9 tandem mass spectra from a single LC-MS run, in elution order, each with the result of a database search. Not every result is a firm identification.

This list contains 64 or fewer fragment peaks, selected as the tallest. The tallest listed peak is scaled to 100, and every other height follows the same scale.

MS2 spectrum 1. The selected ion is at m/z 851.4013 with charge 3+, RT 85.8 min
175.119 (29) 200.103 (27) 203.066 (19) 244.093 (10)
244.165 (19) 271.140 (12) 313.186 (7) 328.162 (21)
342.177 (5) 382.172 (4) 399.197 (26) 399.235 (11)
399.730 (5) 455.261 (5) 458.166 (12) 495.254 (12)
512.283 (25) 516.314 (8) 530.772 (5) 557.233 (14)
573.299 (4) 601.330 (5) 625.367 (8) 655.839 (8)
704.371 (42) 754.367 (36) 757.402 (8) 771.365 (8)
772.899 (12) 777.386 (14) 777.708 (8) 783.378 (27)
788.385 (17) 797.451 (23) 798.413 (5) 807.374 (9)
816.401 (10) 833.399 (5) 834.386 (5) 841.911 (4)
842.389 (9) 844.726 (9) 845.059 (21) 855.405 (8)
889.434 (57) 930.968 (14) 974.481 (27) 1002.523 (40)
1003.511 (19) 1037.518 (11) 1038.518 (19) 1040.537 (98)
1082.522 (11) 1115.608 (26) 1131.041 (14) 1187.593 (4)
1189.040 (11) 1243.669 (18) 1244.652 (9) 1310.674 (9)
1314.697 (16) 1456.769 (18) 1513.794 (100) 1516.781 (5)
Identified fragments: 175.119 -> y1, 516.314 -> y4, 1003.511 -> y8, 530.772 -> y9 2+, 1310.674 -> y11, 655.839 -> y11 2+, 704.371 -> y12 2+, 772.899 -> y13 2+, 816.401 -> y14 2+, 930.968 -> y16 2+, 974.481 -> y17 2+, 1082.522 -> y19 2+, 754.367 -> y20 3+, 783.378 -> y21 3+, 203.066 -> b2, 844.726 -> p-H2O 3+, 845.059 -> p-NH3 3+
Peptide matches:
#1 SDSPSESTQSHPLHGTDRDLIDR at M+2 - confident
Chemical formula: C103H164N34O42
Cleavages seen: 13 of 22
Precursor neutral mass: 2551.182 Da (M+2 peak)

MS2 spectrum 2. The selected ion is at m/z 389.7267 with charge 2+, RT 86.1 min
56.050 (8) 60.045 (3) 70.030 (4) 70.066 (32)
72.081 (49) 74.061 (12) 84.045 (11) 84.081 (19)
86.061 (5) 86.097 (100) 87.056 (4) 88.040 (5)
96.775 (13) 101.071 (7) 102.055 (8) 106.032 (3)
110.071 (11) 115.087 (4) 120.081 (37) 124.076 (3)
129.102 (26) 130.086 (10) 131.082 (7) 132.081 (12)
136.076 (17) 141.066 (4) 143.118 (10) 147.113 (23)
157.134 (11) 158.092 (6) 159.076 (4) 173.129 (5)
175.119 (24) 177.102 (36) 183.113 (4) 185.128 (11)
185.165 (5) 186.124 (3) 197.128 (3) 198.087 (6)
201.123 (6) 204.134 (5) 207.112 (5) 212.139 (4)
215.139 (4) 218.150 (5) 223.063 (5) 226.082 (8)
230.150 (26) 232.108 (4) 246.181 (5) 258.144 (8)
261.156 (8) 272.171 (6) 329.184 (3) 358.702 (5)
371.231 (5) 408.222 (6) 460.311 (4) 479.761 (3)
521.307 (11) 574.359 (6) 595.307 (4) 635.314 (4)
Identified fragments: 147.113 -> y1, 204.134 -> y2, 261.156 -> y3, 408.222 -> y4, 521.307 -> y5, 159.076 -> b1, 258.144 -> b2, 371.231 -> b3, 129.102 -> y1-H2O, 130.086 -> y1-NH3, 186.124 -> y2-H2O, 131.082 -> a1, 230.150 -> a2, 72.081 -> imm V, 74.061 -> imm T, 84.081 -> imm K-NH3, 86.097 -> imm L/I, 120.081 -> imm F
Peptide matches:
#1 (+57.02)-TVIFGGK - leaning
Precursor neutral mass: 777.439 Da

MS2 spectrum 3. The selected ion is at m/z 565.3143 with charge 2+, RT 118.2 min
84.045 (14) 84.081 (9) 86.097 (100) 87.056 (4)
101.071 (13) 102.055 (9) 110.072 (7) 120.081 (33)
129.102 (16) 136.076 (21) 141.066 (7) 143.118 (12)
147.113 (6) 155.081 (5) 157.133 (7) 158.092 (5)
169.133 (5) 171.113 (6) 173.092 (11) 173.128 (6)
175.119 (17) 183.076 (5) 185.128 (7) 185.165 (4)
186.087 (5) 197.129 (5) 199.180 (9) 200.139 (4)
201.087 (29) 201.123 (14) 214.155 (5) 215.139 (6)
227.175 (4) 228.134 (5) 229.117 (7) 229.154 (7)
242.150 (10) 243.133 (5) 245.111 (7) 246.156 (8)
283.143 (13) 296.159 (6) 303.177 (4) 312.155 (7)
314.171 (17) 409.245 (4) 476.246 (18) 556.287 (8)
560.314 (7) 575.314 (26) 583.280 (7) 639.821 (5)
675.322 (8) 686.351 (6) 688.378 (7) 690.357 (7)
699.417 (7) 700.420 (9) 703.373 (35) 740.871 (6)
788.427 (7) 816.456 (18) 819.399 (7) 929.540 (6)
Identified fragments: 175.119 -> y1, 246.156 -> y2, 476.246 -> y4, 575.314 -> y5, 703.373 -> y6, 816.456 -> y7, 929.540 -> y8, 201.087 -> b2, 314.171 -> b3, 158.092 -> y1-NH3, 686.351 -> y6-NH3, 183.076 -> b2-H2O, 296.159 -> b3-H2O, 409.245 -> b4-H2O, 102.055 -> a1, 173.092 -> a2, 157.133 -> internal AL-CO, 173.128 -> internal VT-CO, 185.128 -> internal AL, 199.180 -> internal LL-CO, 200.139 -> internal QV-CO, 201.123 -> internal VT, 214.155 -> internal LQ-CO, 227.175 -> internal LL, 228.134 -> internal QV, 242.150 -> internal LQ, 84.045 -> imm E-H2O, 86.097 -> imm L/I, 101.071 -> imm Q
Peptide matches:
#1 EALLQVTEAR - confident
Chemical formula: C48H84N14O17
Cleavages seen: 7 of 9
Precursor neutral mass: 1128.614 Da
Termini: one end was not made by the enzyme

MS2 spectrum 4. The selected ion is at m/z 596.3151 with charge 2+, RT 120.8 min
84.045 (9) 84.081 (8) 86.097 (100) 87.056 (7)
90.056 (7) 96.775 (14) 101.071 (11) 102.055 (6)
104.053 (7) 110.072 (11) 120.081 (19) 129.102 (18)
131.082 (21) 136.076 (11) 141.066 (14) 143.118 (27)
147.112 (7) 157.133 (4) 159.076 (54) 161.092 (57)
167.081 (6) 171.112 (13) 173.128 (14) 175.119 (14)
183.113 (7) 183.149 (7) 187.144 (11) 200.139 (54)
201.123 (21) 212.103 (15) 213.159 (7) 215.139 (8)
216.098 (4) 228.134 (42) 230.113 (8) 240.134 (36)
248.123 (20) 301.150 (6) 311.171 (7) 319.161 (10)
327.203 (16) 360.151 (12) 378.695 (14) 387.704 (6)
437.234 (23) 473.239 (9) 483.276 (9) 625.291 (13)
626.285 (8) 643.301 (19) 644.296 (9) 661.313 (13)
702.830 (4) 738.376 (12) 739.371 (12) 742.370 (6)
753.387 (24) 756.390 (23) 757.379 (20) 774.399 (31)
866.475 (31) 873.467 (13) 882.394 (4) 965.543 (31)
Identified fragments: 90.056 -> y1, 161.092 -> y2, 248.123 -> y3, 319.161 -> y4, 201.123 -> b2, 473.239 -> b5, 661.313 -> b7, 774.399 -> b8, 873.467 -> b9, 230.113 -> y3-H2O, 301.150 -> y4-H2O, 183.113 -> b2-H2O, 643.301 -> b7-H2O, 756.390 -> b8-H2O, 757.379 -> b8-NH3, 173.128 -> a2, 360.151 -> internal SSNA, 86.097 -> imm L/I, 87.056 -> imm N
Peptide matches:
#1 ISSNASTIVASAA - confident
Chemical formula: C49H86N14O20
Cleavages seen: 8 of 12
Precursor neutral mass: 1190.616 Da
Termini: one end was not made by the enzyme

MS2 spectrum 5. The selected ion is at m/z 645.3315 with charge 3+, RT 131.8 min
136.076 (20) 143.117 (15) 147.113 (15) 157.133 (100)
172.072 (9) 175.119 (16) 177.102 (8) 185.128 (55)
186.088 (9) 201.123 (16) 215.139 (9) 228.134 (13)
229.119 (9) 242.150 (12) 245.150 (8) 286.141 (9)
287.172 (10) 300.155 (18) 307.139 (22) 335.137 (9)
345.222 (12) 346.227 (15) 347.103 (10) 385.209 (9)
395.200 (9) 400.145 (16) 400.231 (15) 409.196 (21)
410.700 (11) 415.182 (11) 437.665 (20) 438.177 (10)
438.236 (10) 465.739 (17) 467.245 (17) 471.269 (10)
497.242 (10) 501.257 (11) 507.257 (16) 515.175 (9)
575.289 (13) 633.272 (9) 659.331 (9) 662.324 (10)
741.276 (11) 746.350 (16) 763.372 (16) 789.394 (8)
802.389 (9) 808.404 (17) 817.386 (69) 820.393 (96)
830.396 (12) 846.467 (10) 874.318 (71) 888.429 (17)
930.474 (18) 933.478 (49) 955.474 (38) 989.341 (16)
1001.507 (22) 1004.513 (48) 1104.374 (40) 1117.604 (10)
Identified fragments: 147.113 -> y1, 438.236 -> y4, 575.289 -> y5, 662.324 -> y6, 763.372 -> y7, 820.393 -> y8, 410.700 -> y8 2+, 933.478 -> y9, 467.245 -> y9 2+, 1004.513 -> y10, 1117.604 -> y11, 287.172 -> b2, 633.272 -> b5, 746.350 -> b6, 817.386 -> b7, 409.196 -> b7 2+, 930.474 -> b8, 465.739 -> b8 2+, 1001.507 -> b9, 501.257 -> b9 2+, 802.389 -> y8-H2O, 789.394 -> a7, 157.133 -> internal AL-CO, 185.128 -> internal AL, 242.150 -> internal AIG, 300.155 -> internal DAL, 347.103 -> internal C(+57.02)DA, 136.076 -> imm Y
Peptide matches:
#1 TK(+57.02)C(+57.02)DALAIAIGTSHGAYK - tentative
#2 (+57.02)-TKC(+57.02)DALAIAIGTSHGAYK - doubtful
These differ only in where the modification sits.
Precursor neutral mass: 1932.973 Da

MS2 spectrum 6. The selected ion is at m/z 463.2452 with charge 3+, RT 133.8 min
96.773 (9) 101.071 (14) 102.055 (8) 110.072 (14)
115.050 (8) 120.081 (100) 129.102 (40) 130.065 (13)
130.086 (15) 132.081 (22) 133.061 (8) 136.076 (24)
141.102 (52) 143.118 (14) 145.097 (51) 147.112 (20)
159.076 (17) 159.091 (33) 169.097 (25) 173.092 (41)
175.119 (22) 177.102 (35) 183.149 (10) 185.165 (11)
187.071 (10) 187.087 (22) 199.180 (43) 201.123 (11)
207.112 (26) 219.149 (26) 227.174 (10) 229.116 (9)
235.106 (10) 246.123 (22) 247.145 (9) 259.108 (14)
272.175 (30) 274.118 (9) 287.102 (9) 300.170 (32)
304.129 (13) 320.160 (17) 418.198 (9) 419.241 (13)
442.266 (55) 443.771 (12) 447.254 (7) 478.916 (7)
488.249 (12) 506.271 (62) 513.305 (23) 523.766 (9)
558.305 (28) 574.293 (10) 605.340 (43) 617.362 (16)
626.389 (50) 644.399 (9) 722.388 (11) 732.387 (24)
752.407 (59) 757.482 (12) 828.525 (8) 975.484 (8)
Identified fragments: 147.112 -> y1, 447.254 -> y3, 617.362 -> y5, 732.387 -> y6, 975.484 -> y8, 488.249 -> y8 2+, 523.766 -> y9 2+, 227.174 -> b2, 129.102 -> y1-H2O, 130.086 -> y1-NH3, 199.180 -> a2, 159.091 -> imm W
Peptide matches:
#1 LLDAGWDGLK(+57.02)DK - doubtful
#2 LLDAGWDGLKD(+57.02)K - doubtful
These differ only in where the modification sits.
Precursor neutral mass: 1386.714 Da

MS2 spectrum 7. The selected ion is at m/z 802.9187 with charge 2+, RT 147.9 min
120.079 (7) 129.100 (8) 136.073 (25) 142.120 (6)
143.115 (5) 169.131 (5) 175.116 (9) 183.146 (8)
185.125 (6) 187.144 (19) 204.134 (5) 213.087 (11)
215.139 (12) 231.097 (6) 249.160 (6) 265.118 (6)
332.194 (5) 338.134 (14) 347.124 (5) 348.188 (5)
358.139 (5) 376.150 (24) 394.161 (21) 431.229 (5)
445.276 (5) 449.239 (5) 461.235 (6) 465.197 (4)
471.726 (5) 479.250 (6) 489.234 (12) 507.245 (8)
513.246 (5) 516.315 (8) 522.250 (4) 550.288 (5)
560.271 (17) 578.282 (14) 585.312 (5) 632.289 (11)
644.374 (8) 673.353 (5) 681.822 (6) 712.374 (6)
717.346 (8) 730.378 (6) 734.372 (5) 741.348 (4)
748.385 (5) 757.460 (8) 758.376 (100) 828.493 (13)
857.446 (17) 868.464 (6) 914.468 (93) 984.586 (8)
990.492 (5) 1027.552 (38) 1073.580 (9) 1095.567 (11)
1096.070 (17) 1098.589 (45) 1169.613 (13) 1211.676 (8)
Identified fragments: 175.116 -> y1, 758.376 -> y7, 857.446 -> y8, 914.468 -> y9, 1027.552 -> y10, 1098.589 -> y11, 1211.676 -> y12, 231.097 -> b2, 394.161 -> b3, 507.245 -> b4, 578.282 -> b5, 748.385 -> b7, 741.348 -> y7-NH3, 213.087 -> b2-H2O, 376.150 -> b3-H2O, 489.234 -> b4-H2O, 560.271 -> b5-H2O, 673.353 -> b6-H2O, 730.378 -> b7-H2O, 479.250 -> a4, 550.288 -> a5, 265.118 -> internal TY, 348.188 -> internal YIA, 449.239 -> internal TYIA, 136.073 -> imm Y
Peptide matches:
#1 ETYIALGVPT(+27.99)QSAAR - leaning
#2 ETYIALGVPTQS(+27.99)AAR - doubtful
These differ only in where the modification sits.
Precursor neutral mass: 1603.823 Da

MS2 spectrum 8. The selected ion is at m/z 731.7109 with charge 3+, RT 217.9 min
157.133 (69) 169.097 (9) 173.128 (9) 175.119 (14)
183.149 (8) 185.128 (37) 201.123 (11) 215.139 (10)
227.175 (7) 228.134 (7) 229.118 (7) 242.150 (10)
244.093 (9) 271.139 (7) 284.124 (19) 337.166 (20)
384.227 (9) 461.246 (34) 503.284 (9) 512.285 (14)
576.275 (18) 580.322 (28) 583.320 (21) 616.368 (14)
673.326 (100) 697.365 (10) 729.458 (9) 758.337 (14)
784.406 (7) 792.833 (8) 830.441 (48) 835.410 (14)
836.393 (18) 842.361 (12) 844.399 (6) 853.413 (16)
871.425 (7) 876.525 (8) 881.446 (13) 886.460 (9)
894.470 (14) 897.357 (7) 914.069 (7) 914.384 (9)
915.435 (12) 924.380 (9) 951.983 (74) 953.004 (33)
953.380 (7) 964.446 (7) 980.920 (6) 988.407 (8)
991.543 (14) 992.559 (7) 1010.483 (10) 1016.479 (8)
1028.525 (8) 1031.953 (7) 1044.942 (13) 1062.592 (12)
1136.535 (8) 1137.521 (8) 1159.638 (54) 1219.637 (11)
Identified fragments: 503.284 -> y4, 616.368 -> y5, 729.458 -> y6, 876.525 -> y7, 991.543 -> y8, 1062.592 -> y9, 1159.638 -> y10, 580.322 -> y10 2+, 271.139 -> b3, 384.227 -> b4, 512.285 -> b5, 583.320 -> b6, 697.365 -> b7, 784.406 -> b8, 871.425 -> b9, 953.004 -> y17-H2O 2+, 853.413 -> b9-H2O, 1016.479 -> b10-H2O, 228.134 -> internal GGI, 284.124 -> internal PAD
Peptide matches:
#1 (+57.02)-VGGIQANSSYPADFLLENLK - leaning
Precursor neutral mass: 2192.111 Da

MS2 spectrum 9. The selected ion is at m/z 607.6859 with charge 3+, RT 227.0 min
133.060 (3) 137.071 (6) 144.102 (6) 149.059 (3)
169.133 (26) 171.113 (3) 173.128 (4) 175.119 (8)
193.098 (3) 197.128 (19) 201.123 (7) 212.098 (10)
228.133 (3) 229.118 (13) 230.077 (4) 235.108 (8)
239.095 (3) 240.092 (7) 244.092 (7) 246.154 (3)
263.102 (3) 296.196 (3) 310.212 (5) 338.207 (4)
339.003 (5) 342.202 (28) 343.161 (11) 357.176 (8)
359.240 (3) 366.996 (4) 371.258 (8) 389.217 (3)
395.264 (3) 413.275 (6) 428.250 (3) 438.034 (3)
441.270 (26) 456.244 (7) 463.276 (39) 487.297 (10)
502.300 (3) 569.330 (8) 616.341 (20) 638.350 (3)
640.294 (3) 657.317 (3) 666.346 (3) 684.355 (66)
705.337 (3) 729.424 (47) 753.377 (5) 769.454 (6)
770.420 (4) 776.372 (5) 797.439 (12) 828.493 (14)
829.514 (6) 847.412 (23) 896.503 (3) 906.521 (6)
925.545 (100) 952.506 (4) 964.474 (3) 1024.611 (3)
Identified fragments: 175.119 -> y1, 246.154 -> y2, 828.493 -> y7, 925.545 -> y8, 463.276 -> y8 2+, 1024.611 -> y9, 229.118 -> b2, 342.202 -> b3, 441.270 -> b4, 569.330 -> b5, 684.355 -> b6, 797.439 -> b7, 896.503 -> b8, 666.346 -> b6-H2O, 201.123 -> a2, 413.275 -> a4, 169.133 -> internal VP-CO, 171.113 -> internal VA, 197.128 -> internal VP, 228.133 -> internal VQ, 244.092 -> internal QD, 310.212 -> internal LVP, 343.161 -> internal VQD, 357.176 -> internal QDL, 456.244 -> internal N(+0.98)LVQ
Peptide matches:
#1 IN(+0.98)LVQDLVPILEQVAR - confident
Chemical formula: C82H141N21O25
Cleavages seen: 10 of 15
Precursor neutral mass: 1820.036 Da

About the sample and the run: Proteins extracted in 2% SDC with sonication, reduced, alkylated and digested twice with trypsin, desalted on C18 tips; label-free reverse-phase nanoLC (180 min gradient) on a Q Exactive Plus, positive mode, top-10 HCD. Enzyme: trypsin. The data were collected using HCD fragmentation.